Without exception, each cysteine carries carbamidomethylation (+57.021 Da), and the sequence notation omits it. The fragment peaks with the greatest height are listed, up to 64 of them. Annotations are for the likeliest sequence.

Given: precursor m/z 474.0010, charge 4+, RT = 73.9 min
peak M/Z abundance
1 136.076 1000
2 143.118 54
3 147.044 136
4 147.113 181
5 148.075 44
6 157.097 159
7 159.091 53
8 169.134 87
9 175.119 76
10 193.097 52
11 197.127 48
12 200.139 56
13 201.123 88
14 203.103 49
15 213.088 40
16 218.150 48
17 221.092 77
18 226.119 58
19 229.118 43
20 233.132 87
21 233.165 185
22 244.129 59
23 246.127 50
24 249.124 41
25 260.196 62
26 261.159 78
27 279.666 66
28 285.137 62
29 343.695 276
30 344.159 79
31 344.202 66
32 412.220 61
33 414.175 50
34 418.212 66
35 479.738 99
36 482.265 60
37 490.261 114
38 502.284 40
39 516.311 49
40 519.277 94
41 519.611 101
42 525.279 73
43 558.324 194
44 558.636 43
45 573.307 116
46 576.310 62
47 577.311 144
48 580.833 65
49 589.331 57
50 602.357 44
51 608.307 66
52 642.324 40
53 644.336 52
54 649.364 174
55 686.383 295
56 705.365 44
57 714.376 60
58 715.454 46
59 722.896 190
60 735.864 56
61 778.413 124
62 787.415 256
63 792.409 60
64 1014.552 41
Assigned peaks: 147.113 is y(1), 260.196 is y(2), 516.311 is y(8)^2, 580.833 is y(9)^2, 649.364 is y(10)^2, 722.896 is y(11)^2, 482.265 is y(11)^3, 787.415 is y(12)^2, 525.279 is y(12)^3, 577.311 is y(14)^3, 221.092 is b(2), 714.376 is y(11)-NH3^2, 778.413 is y(12)-H2O^2, 193.097 is a(2), 157.097 is int GV, 201.123 is int VE-CO, 229.118 is int VE, 233.165 is int FL-CO, 261.159 is int FL, 285.137 is int FH, 414.175 is int EFH, 136.076 is imm(Y), 159.091 is imm(W)
Proposed sequence: YGVEFHEGKRPWFLK
Estimated probability: 99%
Modified residues: none; Formula: C92H129N23O21; Calculated mass: 1891.9733 Da; Precursor mass error: +0.8 ppm; Explained intensity: 51%; Cleavages seen: 9 of 14; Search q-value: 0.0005; Order taken from the database: G8-F13

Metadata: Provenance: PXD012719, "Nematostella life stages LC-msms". The sample material stems from Nematostella vectensis. Protease used: trypsin. For these measurements the instrument was Q Exactive and fragmentation was done by HCD.